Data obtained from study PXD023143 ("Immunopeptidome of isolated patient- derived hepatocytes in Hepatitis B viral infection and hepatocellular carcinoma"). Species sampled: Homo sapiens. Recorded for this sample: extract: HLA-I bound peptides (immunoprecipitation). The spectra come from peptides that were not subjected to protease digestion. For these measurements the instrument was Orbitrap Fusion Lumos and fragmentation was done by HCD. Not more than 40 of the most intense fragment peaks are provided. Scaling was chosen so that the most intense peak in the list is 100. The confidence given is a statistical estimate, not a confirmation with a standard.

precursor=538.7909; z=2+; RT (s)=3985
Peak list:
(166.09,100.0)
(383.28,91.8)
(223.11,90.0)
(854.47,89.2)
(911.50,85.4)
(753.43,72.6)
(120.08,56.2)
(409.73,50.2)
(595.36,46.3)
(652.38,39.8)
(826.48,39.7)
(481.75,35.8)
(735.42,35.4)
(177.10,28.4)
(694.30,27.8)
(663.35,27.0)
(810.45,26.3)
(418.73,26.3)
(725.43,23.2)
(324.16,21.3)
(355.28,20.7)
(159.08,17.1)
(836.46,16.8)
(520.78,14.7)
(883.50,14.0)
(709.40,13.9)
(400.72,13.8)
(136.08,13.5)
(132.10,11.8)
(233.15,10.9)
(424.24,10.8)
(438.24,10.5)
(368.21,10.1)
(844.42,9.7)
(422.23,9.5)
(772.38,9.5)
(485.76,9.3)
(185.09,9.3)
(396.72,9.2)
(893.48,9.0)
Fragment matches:
166.09 y1
223.11 y2
324.16 y3
694.30 y7
383.28 b3
595.36 b5
652.38 b6
753.43 b7
854.47 b8
911.50 b9
735.42 b7-H2O
368.21 b7-H2O²⁺
836.46 b8-H2O
418.73 b8-H2O²⁺
893.48 b9-H2O
355.28 a3
725.43 a7
826.48 a8
883.50 a9
159.08 int(GT)
120.08 imm. F
Candidate peptides:
  RLLPDGTTGF - high, 99%
Mass error: +1.0 ppm; Intensity explained: 74%; Species: Homo sapiens; Measured neutral mass: 1075.567 Da